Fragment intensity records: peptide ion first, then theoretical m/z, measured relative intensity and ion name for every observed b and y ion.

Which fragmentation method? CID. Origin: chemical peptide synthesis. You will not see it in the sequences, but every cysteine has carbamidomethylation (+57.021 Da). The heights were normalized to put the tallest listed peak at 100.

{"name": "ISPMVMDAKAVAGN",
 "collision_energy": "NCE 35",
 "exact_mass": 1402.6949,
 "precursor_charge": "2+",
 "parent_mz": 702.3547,
 "mass": [261.12,429.22,431.22,528.29,559.32,572.30,602.30,607.82,630.36,636.33,659.33,745.38,774.35,845.39,876.42,973.48,975.49,1143.59,1203.59,1214.63,1271.65],
 "rel_int": [3,3,3,11,11,6,100,8,5,49,18,11,4,7,17,1,6,23,1,8,4],
 "label": ["y3","b4","y5","b5","y6","b11++","y12++","b12++","y7","b13++","b6","y8","b7","b8","y9","b9","y10","b11","y12","b12","b13"]}

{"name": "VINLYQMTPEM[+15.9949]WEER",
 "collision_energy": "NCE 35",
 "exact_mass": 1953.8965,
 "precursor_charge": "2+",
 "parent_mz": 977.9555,
 "mass": [304.16,327.20,433.20,440.29,547.23,603.35,619.28,676.78,731.41,758.32,766.32,814.86,862.45,871.88,895.36,928.42,963.50,992.41,1060.55,1093.46,1189.59,1224.50,1336.63,1352.56,1515.62,1522.71,1628.71,1651.75,1780.79],
 "rel_int": [3,8,13,15,3,17,21,3,22,7,10,11,37,21,6,16,45,100,2,61,1,53,21,42,37,11,3,5,3],
 "label": ["y2","b3","y3","b4","y8++","b5","y4","y10++","b6","y11++","y5","y12++","b7","y13++","y6","y14++","b8","y7","b9","y8","b10","y9","b11","y10","y11","b12","y12","b13","b14"]}

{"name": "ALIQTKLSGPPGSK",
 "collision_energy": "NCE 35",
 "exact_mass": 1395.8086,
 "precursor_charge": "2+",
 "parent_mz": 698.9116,
 "mass": [234.14,291.17,298.21,315.17,371.71,388.22,426.27,428.27,435.76,485.27,486.28,505.31,527.32,542.29,582.34,625.86,629.33,655.41,663.39,742.41,768.50,855.53,870.50,912.55,971.55,1009.60,1099.61,1106.66,1163.68,1212.69,1250.71,1325.78],
 "rel_int": [3,4,8,2,1,14,5,1,1,40,12,1,13,100,1,2,75,9,9,91,28,27,53,19,80,10,35,2,3,10,4,1],
 "label": ["y2","y3","b3","y7++","y8++","y4","b4","b8++","y9++","y5","y10++","b10++","b5","y6","b12++","b13++","y7","b6","y13++","y8","b7","b8","y9","b9","y10","b10","y11","b11","b12","y12","b13","y13"]}

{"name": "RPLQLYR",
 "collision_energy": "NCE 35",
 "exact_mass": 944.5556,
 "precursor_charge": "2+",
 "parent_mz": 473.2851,
 "mass": [175.12,248.16,254.16,290.17,304.70,338.18,346.71,367.25,386.23,395.23,451.27,495.30,579.32,608.39,692.41,771.45,789.46],
 "rel_int": [35,1,12,1,3,5,1,5,3,16,8,15,13,37,20,69,100],
 "label": ["y1","b4++","b2","y4++","b5++","y2","y5++","b3","b6++","y6++","y3","b4","y4","b5","y5","b6","y6"]}

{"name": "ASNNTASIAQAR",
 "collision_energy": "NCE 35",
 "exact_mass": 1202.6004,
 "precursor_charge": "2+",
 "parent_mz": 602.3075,
 "mass": [175.12,246.16,273.12,323.19,374.21,387.16,409.23,445.25,466.25,488.21,523.27,558.34,559.25,566.79,645.37,646.28,716.40,759.36,817.45,830.40,931.50,958.46,1029.50,1045.54],
 "rel_int": [3,14,2,1,23,16,1,73,1,22,17,36,19,11,91,27,100,11,42,5,16,7,6,2],
 "label": ["y1","y2","b3","y6++","y3","b4","y8++","y4","y9++","b5","y10++","y5","b6","y11++","y6","b7","y7","b8","y8","b9","y9","b10","b11","y10"]}

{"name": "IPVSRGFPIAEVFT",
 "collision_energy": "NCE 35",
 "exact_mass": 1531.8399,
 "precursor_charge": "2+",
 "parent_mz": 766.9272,
 "mass": [267.13,310.21,366.20,379.22,397.24,427.75,484.29,495.24,519.81,553.35,566.28,584.33,610.37,612.32,633.86,679.37,707.40,710.39,757.44,776.42,854.49,923.49,967.57,980.51,1038.61,1136.61,1167.65,1223.64,1266.72,1322.71,1413.79,1419.76],
 "rel_int": [13,1,3,1,1,2,2,5,4,7,5,62,3,1,100,1,93,11,84,20,13,2,33,3,26,1,45,5,65,4,1,1],
 "label": ["y2","b3","y3","b7++","b4","b8++","b9++","y4","b10++","b5","y5","b11++","b6","y11++","b12++","y6","b13++","y13++","b7","y7","b8","y8","b9","y9","b10","y10","b11","y11","b12","y12","b13","y13"]}

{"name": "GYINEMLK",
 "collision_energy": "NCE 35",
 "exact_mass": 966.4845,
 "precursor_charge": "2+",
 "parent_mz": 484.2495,
 "mass": [147.11,221.09,260.20,317.67,334.18,374.21,391.24,448.22,455.74,520.28,577.26,634.32,708.30,747.41,821.39],
 "rel_int": [6,32,5,1,19,14,4,4,6,7,2,69,7,100,25],
 "label": ["y1","b2","y2","y5++","b3","y6++","y3","b4","y7++","y4","b5","y5","b6","y6","b7"]}

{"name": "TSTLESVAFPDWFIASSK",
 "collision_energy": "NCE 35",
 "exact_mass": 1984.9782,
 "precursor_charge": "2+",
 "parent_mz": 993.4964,
 "mass": [321.18,392.21,403.22,505.30,532.26,599.30,619.29,652.37,684.35,718.36,789.40,792.39,838.45,848.93,899.46,936.47,942.97,953.47,1033.52,1050.53,1148.55,1197.59,1268.63,1334.63,1367.70,1454.73,1481.69,1583.77,1594.78,1665.82,1752.85,1797.91,1839.88],
 "rel_int": [1,3,1,2,3,1,1,4,1,6,11,1,3,1,1,14,1,2,1,100,1,72,55,1,6,7,1,2,1,2,1,1,1],
 "label": ["y3","y4","b4","y5","b5","y10++","b6","y6","y12++","b7","b8","y14++","y7","y15++","y16++","b9","y17++","y8","b10","y9","b11","y10","y11","b12","y12","y13","b13","y14","b14","b15","b16","y16","b17"]}

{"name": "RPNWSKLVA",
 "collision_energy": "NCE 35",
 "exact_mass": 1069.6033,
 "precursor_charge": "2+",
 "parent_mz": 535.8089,
 "mass": [189.12,254.16,302.21,352.21,368.20,385.21,409.23,430.30,441.75,457.76,491.29,517.33,554.28,641.32,703.41,769.41,817.46,882.49,914.51,981.56],
 "rel_int": [4,6,2,1,2,3,1,1,32,1,100,4,8,11,1,24,1,15,1,1],
 "label": ["y2","b2","y3","y6++","b3","b6++","y7++","y4","b7++","y8++","b8++","y5","b4","b5","y6","b6","y7","b7","y8","b8"]}

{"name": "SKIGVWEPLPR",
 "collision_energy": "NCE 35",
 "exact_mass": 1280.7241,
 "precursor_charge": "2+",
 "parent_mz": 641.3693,
 "mass": [216.13,243.16,272.17,306.18,329.22,336.20,385.26,386.24,399.22,448.75,449.25,477.26,482.31,485.31,505.79,533.81,554.31,597.85,611.35,671.39,797.43,800.43,896.50,897.48,953.52,1010.57,1066.60,1107.62,1194.70],
 "rel_int": [15,1,5,1,17,1,1,4,2,1,1,1,53,32,1,3,1,6,25,9,100,23,14,6,74,7,54,1,1],
 "label": ["b2","b5++","y2","y5++","b3","b6++","y3","b4","y6++","y7++","b8++","y8++","y4","b5","b9++","y9++","b10++","y10++","y5","b6","y6","b7","y7","b8","y8","b9","y9","b10","y10"]}

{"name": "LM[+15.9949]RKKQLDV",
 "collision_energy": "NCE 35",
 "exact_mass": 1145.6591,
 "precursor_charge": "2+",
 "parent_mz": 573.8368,
 "mass": [233.11,261.13,337.21,346.20,401.24,417.23,443.78,457.78,474.26,515.30,517.29,545.32,602.35,673.42,730.45,801.48,886.55,914.56,1029.59,1033.58],
 "rel_int": [2,1,1,1,4,6,2,27,6,100,2,7,7,10,3,5,2,1,1,1],
 "label": ["y2","b2","b5++","y3","b6++","b3","y7++","b7++","y4","b8++","y8++","b4","y5","b5","y6","b6","y7","b7","b8","y8"]}